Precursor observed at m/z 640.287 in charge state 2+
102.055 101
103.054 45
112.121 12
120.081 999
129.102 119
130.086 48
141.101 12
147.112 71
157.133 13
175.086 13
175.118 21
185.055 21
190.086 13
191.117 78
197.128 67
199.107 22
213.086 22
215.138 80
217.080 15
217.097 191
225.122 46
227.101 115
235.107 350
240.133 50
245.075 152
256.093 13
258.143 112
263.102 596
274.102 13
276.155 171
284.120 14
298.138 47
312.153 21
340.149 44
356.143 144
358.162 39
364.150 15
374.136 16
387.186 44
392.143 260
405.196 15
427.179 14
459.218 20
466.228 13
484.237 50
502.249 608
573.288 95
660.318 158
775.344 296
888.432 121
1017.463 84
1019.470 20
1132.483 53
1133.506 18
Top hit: FDEIDSAPEEK
Assignment confidence: secure, 99%
Competing matches: none close
Explained intensity: 85%
Bonds covered: 9 of 10
Source protein: Elongation factor Tu (tufA, G9FI86)
Species: Phaeocystis antarctica
Measured neutral mass: 1278.559 Da
Order taken from the database: F1-D2
Ions assigned: 102.055 = immonium E | 120.081 = immonium F | 129.102 = y1-H2O | 130.086 = y1-NH3 | 147.112 = y1 | 199.107 = internal PE-CO | 217.080 = internal DE-CO | 227.101 = internal PE | 235.107 = a2 | 245.075 = internal DE | 256.093 = internal DSA-H2O | 258.143 = y2-H2O | 263.102 = b2 | 274.102 = internal DSA | 276.155 = y2 | 298.138 = internal APE | 340.149 = internal DEI-H2O | 356.143 = internal PEE | 358.162 = internal DEI | 364.150 = a3 | 374.136 = b3-H2O | 387.186 = y3-H2O | 392.143 = b3 | 405.196 = y3 | 427.179 = internal APEE | 484.237 = y4-H2O | 502.249 = y4 | 573.288 = y5 | 660.318 = y6 | 775.344 = y7 | 888.432 = y8 | 1017.463 = y9

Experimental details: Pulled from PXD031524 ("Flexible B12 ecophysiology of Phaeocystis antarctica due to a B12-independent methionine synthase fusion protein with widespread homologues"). The sample was sourced from Phaeocystis antarctica. The enzyme used for digestion was trypsin. For these measurements the instrument was Q Exactive.